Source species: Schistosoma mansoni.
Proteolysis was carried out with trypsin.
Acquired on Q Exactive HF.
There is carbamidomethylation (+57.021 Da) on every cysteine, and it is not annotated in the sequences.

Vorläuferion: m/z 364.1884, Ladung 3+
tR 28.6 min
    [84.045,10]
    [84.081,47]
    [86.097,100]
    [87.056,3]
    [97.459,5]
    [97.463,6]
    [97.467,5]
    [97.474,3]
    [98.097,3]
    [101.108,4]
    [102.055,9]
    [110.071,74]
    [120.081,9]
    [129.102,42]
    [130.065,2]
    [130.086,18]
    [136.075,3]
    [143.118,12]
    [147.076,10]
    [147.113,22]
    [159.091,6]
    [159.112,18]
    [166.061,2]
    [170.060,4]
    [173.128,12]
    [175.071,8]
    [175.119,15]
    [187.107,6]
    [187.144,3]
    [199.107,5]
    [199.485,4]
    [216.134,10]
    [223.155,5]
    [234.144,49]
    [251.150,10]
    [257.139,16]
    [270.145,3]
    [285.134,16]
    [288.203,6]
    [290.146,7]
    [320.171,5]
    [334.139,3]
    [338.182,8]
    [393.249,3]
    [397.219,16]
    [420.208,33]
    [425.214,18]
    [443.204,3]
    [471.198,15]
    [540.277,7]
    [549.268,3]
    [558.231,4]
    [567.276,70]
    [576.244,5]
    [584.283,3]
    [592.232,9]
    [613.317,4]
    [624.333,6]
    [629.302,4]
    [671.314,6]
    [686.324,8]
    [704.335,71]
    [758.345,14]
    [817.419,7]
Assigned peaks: y1 at 147.113, y2 at 234.144, y4 at 420.208, y5 at 567.276, y6 at 704.335, y7 at 817.419, b2 at 187.107, y1-H2O at 129.102, y1-NH3 at 130.086, y2-H2O at 216.134, y5-H2O at 549.268, y6-H2O at 686.324, a2 at 159.112, int. SS-CO at 147.076, int. SS at 175.071, int. LH-CO at 223.155, int. LH at 251.150, int. HF-CO at 257.139, int. HF at 285.134, int. SLH-H2O at 320.171, int. FGE at 334.139, int. SLH at 338.182, int. SSLH at 425.214, int. HFGE at 471.198, immonium E-H2O at 84.045, immonium K-NH3 at 84.081, immonium L/I at 86.097, immonium K at 101.108, immonium E at 102.055, immonium H at 110.071, immonium F at 120.081
Best match: VSSLHFGESK
Probability: 0.99
Chemical formula: C48H75N13O16
Calculated monoisotopic mass: 1089.5455 Da
Intensity explained: 79%
Backbone bonds with an ion: 7 of 9
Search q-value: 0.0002
From protein: Single-strand binding protein (A0A3Q0KRK1)
Residues: 45-54
Residues whose order the peaks leave open: V1-S2, G7-E8